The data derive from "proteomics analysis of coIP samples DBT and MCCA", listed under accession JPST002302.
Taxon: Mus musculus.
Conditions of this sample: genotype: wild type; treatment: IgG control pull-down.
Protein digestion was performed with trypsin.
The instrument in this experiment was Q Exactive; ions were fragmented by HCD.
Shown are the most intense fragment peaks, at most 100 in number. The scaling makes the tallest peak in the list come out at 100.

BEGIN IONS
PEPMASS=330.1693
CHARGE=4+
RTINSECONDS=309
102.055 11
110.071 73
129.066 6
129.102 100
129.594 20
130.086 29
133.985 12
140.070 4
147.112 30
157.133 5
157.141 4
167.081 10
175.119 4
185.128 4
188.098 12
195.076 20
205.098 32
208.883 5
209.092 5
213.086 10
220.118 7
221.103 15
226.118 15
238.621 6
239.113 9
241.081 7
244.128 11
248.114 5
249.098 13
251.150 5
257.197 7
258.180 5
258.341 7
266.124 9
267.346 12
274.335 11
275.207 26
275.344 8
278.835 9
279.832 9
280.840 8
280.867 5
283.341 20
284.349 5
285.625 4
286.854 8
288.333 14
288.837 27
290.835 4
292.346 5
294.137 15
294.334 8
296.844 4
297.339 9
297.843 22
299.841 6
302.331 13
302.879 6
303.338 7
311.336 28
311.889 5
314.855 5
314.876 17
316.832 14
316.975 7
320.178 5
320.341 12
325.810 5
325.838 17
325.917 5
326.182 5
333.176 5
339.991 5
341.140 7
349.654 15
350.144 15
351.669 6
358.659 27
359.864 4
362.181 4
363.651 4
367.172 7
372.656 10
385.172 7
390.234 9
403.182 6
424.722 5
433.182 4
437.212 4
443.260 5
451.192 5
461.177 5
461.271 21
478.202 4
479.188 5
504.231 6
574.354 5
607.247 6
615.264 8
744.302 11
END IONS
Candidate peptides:
  [Gln->pyro-Glu]-QETHQHLADKK, almost certain
Modifications: cyclisation to pyroglutamate on the N-terminus
Monoisotopic mass: 1316.6473 Da
Mass error: +0.6 ppm
Intensity explained: 38%
Bonds covered: 9 of 10
Observed mass: 1316.648 Da
Residues the ladder does not order: Q1-E2
Fragment matches: 147.112 y1, 275.207 y2, 390.234 y3, 461.271 y4, 574.354 y5, 326.182 y8^3+, 359.864 y9^3+, 241.081 b2, 479.188 b4, 607.247 b5, 744.302 b6, 372.656 b6^2+, 129.102 y1-H2O, 130.086 y1-NH3, 257.197 y2-H2O, 258.180 y2-NH3, 129.594 y2-NH3^2+, 443.260 y4-H2O, 461.177 b4-H2O, 363.651 b6-H2O^2+, 213.086 a2, 451.192 a4, 367.172 internal-THQ, 403.182 internal-HQH, 437.212 internal-HLAD, 504.231 internal-THQH, 102.055 immonium E, 110.071 immonium H